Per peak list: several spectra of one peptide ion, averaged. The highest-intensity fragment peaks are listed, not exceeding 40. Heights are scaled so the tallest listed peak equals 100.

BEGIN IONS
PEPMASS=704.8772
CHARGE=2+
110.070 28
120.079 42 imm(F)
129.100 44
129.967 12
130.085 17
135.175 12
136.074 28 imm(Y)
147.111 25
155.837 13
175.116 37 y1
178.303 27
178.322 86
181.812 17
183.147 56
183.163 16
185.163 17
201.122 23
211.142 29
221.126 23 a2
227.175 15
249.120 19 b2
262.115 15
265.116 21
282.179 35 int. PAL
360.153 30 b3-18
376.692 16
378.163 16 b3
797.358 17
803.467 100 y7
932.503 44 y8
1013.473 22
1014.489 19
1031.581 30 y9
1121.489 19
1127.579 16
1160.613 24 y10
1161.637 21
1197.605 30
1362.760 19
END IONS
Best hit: FTEVEPALAYLR (fairly high, 90%)
Modifications: none; Formula: C66H101N15O19; Explained intensity: 40%; Cleavages seen: 5 of 11; Taxon: Escherichia coli; Order not fixed by the main ion series: F1-T2, P6-L11

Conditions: In terms of species, the sample is from Escherichia coli. The spectra were recorded with HCD fragmentation.